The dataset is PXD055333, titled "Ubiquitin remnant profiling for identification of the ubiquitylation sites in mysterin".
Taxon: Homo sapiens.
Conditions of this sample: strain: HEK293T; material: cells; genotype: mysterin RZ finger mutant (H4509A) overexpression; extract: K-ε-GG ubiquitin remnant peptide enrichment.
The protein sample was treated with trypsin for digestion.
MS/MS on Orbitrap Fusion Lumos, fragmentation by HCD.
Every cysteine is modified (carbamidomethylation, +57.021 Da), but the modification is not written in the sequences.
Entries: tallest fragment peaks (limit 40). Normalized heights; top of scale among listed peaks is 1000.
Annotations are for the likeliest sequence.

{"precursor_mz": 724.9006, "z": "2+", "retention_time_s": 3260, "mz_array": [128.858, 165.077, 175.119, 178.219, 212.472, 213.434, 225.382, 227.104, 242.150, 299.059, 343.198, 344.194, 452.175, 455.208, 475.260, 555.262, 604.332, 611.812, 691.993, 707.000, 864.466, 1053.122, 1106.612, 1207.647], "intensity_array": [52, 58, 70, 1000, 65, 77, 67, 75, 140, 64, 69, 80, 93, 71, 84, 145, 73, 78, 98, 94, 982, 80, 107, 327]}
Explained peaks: 555.262 y4 | 864.466 y7 +PVI | 1106.612 y8 +K(gg) | 1207.647 y9 +T | 604.332 y9^2 | 242.150 b2 +LQ | 343.198 b3 +T | 344.194 internal TK(gg)
Candidate: LQTK(gg)PVITCFK (very likely, 90%)
Elemental formula: C65H109N17O18S
Monoisotopic mass: 1447.7857 Da
Error: +0.6 ppm
Intensity explained: 47%
Cleavages seen: 4 of 10
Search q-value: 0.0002
From protein: Tetraspanin-6 (TSPAN6, O43657)
Residues: 8-18
Organism: Homo sapiens
Measured neutral mass: 1447.787 Da